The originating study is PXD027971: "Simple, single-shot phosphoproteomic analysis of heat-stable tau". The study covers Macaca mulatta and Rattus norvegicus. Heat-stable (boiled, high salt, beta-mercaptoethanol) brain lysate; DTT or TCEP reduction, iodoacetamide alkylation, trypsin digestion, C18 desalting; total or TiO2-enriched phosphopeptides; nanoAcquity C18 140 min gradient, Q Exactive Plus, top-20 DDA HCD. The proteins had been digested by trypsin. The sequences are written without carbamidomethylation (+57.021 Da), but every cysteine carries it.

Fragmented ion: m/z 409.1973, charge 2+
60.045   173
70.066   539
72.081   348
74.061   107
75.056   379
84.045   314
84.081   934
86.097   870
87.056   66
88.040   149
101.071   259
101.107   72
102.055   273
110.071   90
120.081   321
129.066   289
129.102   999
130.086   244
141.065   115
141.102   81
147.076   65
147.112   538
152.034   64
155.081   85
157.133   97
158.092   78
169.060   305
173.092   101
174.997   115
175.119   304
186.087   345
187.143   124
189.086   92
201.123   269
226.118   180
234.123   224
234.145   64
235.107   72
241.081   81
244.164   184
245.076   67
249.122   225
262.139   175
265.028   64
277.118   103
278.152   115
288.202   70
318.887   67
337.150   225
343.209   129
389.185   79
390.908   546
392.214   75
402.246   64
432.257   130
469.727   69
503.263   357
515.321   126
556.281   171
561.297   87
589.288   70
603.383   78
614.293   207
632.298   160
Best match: GQEPQMK - good
Precursor mass error: +0.1 ppm; Intensity explained: 42%; Backbone bonds with an ion: 4 of 6; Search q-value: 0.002; Neutral mass: 816.380 Da
Matched peaks:
m/z 147.112: y_1
m/z 278.152: y_2
m/z 503.263: y_4
m/z 186.087: b_2
m/z 129.102: y_1-18
m/z 130.086: y_1-17
m/z 389.185: y_3-17
m/z 614.293: y_5-18
m/z 169.060: b_2-17
m/z 158.092: a_2
m/z 70.066: imm. P
m/z 84.045: imm. E-18
m/z 84.081: imm. K-17
m/z 101.071: imm. Q
m/z 101.107: imm. K
m/z 102.055: imm. E